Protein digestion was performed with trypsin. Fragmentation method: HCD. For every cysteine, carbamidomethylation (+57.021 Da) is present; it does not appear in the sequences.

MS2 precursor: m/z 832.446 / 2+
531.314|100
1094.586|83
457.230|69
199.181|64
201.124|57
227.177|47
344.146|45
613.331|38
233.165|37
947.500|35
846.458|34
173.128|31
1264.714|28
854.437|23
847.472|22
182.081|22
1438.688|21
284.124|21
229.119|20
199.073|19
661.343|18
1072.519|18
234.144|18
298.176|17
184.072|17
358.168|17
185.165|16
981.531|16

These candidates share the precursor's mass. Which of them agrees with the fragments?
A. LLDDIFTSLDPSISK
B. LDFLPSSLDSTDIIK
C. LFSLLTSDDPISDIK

A, namely LLDDIFTSLDPSISK. The b and y ion matches total 7 for A, 1 for B and 0 for C.

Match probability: 99%
Interpreted peaks: 531.314 (y5) | 1094.586 (y10) | 457.230 (b4) | 199.181 (a2) | 201.124 (internal SL) | 227.177 (b2) | 344.146 (internal LDD) | 947.500 (y9) | 846.458 (y8) | 173.128 (internal SL-CO) | 229.119 (internal LD) | 234.144 (y2) | 298.176 (internal PSI)